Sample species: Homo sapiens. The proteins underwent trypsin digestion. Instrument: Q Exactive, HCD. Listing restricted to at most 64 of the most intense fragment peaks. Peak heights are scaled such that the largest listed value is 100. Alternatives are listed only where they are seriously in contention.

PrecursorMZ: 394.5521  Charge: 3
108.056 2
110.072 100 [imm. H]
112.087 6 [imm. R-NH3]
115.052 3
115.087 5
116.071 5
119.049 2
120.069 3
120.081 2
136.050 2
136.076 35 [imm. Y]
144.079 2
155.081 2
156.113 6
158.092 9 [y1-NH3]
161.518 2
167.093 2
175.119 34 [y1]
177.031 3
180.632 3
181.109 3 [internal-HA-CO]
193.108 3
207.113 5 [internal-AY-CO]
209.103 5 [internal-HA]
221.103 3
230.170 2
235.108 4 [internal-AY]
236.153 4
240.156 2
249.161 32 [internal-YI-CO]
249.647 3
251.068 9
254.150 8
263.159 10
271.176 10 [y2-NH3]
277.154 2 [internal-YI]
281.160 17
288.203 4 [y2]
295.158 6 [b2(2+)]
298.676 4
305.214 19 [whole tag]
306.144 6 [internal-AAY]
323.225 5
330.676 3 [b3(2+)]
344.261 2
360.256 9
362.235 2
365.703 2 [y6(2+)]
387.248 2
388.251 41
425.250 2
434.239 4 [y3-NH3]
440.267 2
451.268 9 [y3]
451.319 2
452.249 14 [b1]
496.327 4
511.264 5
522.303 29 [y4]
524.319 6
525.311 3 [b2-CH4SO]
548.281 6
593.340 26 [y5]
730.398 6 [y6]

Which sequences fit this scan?
  [+304.2071]-M[+15.9949]HAAYIR | 0.99

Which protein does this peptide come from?
NADH dehydrogenase [ubiquinone] iron-sulfur protein 2, mitochondrial (NDUFS2, O75306), residues 222 to 228.

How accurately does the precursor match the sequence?
The calculated m/z equals 394.5522; accordingly, the error equals -0.2 ppm.